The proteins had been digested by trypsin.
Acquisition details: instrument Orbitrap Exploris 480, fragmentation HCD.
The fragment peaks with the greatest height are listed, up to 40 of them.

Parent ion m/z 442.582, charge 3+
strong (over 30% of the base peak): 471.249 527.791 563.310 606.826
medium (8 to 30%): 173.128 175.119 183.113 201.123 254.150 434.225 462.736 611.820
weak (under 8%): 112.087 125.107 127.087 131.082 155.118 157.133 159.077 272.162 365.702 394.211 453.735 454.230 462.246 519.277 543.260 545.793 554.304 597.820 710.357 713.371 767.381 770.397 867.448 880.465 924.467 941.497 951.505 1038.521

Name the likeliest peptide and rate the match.
1. LSALGPGGLNRDR, probability 99%

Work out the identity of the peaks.
175.119: y1
365.702: y6++
394.211: y7++
941.497: y9
471.249: y9++
527.791: y10++
563.310: y11++
606.826: y12++
201.123: b2
272.162: b3
543.260: y4-NH3
713.371: y6-NH3
770.397: y7-NH3
867.448: y8-NH3
434.225: y8-NH3++
924.467: y9-NH3
462.246: y9-H2O++
462.736: y9-NH3++
519.277: y10-NH3++
554.304: y11-H2O++
597.820: y12-H2O++
183.113: b2-H2O
254.150: b3-H2O
173.128: a2
131.082: SA-CO internal
159.077: SA internal
112.087: immonium R-NH3